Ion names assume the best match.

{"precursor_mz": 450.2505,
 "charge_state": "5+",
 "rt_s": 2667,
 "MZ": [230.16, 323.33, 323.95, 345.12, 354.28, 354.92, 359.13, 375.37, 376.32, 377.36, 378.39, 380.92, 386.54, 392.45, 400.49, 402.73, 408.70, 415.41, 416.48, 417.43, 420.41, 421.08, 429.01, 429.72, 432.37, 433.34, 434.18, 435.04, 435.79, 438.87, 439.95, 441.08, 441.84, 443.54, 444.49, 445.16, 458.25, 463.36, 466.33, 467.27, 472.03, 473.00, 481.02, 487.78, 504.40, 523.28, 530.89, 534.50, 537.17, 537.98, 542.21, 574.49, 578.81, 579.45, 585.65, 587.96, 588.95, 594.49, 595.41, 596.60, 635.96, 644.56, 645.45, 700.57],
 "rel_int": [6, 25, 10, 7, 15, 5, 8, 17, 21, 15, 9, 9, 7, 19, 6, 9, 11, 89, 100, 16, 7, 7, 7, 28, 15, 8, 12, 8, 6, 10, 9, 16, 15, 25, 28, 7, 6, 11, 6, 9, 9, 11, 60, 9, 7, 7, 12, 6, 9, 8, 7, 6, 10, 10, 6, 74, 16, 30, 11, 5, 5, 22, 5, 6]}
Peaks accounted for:
359.13 b1
380.92 y4^2
416.48 y5^2 or b5^2
481.02 y6^2
530.89 b7^2
587.96 b8^2
594.49 y8^2
644.56 b9^2
Candidate sequences: {"(+229.16)-EHQAHVENLEADIK(+229.16)R": "good, 95%"}
Modified residues: a TMT 6/10/11-plex tag on the N-terminus and a TMT 6/10/11-plex tag on K14
Theoretical neutral mass: 2246.2173 Da
Precursor mass error: -0.5 ppm
Intensity explained: 32%
Bonds covered: 5 of 14
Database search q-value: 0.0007
From protein: Golgin subfamily A member 4 (GOLGA4, Q13439)
Residues: 774-788
Organism: Homo sapiens
Order not fixed by the main ion series: H2-E7, E10-A11, D12-R15

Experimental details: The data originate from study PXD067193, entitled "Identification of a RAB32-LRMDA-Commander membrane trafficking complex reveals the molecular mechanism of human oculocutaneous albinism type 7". The sample derives from Homo sapiens. The protease here was trypsin. Acquired with CID fragmentation. Fragment tolerance: 0.5 m/z.